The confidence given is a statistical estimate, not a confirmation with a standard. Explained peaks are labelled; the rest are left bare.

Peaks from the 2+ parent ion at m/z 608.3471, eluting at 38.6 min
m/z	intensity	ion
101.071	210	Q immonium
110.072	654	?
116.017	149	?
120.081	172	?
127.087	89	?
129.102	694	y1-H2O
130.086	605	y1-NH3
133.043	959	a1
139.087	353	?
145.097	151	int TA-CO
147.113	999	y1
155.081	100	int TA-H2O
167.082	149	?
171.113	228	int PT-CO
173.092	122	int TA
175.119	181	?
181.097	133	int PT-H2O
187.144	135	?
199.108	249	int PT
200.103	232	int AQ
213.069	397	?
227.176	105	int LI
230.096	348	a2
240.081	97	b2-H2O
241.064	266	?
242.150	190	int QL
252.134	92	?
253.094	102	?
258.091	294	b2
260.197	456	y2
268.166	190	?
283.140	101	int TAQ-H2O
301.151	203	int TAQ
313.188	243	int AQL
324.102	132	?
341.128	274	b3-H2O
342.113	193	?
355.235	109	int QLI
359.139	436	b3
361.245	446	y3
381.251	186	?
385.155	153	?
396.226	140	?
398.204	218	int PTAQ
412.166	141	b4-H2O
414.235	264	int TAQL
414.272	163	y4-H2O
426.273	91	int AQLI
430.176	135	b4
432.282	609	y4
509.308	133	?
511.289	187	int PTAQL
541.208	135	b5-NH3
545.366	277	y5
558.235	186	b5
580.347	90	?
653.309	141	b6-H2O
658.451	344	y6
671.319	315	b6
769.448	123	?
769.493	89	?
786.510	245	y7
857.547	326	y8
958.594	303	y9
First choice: C[+57.0215]PTAQLIATLK - 99%
Modifications: carbamidomethylation on C1; Theoretical neutral mass: 1214.6693 Da; Precursor error: +8.5 ppm; Explained intensity: 74%; Precursor neutral mass: 1214.680 Da; Residues the ladder does not order: C1-P2

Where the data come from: Sampled organism(s): Homo sapiens. Sample conditions: clinical group: histologically normal; time: adult; material: platelets; extract: basic reversed-phase peptide fractionation; method: basic reversed-phase fractionation, LTQ Orbitrap Velos; fraction: 19. For these spectra the fragmentation method was HCD.